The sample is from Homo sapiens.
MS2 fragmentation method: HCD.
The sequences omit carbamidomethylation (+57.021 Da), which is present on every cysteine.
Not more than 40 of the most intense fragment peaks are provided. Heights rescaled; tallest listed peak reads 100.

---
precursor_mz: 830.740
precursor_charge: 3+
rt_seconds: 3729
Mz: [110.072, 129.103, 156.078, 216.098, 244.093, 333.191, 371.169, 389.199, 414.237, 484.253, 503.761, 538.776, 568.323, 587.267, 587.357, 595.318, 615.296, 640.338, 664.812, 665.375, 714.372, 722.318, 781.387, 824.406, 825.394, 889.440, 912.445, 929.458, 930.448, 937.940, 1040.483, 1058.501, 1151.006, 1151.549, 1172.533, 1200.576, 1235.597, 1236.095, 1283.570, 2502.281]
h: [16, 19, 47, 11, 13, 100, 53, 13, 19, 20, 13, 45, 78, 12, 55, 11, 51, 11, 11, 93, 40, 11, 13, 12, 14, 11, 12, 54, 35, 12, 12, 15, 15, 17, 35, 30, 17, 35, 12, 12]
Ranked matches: {"GLKDPEHVEALQDQ[+0.9840]SQVMLSQH": 0.75, "GLKDPEHVEALQ[+0.9840]DQSQVMLSQH": 0.15, "GLKDPEHVEALQDQSQVMLSQH picked at isotope +1": 0.05}
Observed mass: 2489.198 Da
Fragment annotation under the best match:
110.072	imm. H
156.078	y1
216.098	int SQ
244.093	int QD
371.169	y3
389.199	b7(2+)
414.237	b4
484.253	y4
538.776	b10(2+)
587.267	y10(2+)
595.318	b11(2+)
615.296	y5
640.338	b6
781.387	b14(2+)
824.406	y7-H2O
825.394	y7-NH3
929.458	y8
1040.483	y9-H2O
1058.501	y9
1151.549	y20-H2O(2+)
1283.570	y11-H2O